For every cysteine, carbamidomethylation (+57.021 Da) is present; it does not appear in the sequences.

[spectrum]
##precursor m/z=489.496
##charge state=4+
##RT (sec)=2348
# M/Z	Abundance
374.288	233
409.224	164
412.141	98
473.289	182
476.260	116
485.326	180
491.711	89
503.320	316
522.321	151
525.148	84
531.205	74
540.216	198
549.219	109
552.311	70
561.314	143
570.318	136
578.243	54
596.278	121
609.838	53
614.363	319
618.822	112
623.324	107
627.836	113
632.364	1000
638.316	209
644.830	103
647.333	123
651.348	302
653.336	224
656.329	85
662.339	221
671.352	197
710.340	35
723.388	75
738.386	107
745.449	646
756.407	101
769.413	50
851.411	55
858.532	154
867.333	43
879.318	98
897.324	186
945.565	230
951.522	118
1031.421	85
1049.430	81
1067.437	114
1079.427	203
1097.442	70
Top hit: AENEGLSDGLSLIEEVKK, carrying an aluminium ion in place of three protons (+23.958 Da) at an undetermined site
Match confidence: highly likely
Observed mass: 1953.955 Da
Fragment matches:
ion	m/z
y8++	473.289
y4	503.320
b6-H2O	596.278
y5-H2O	614.363
y11-H2O++	618.822
y11++	627.836
y5	632.364
y12-H2O++	662.339
y12++	671.352
y6	745.449
y14++	756.407
y7	858.532
b9-H2O	879.318
b9	897.324
y8	945.565
b11-H2O	1079.427
b11	1097.442

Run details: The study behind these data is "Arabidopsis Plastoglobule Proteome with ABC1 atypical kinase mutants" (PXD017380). Source species: Arabidopsis thaliana. Sample details: strain: Col-0; time: 2.5 weeks growth; medium: soil, 16 hour photoperiod. enzyme=trypsin. The experiment used Q Exactive as its mass spectrometer.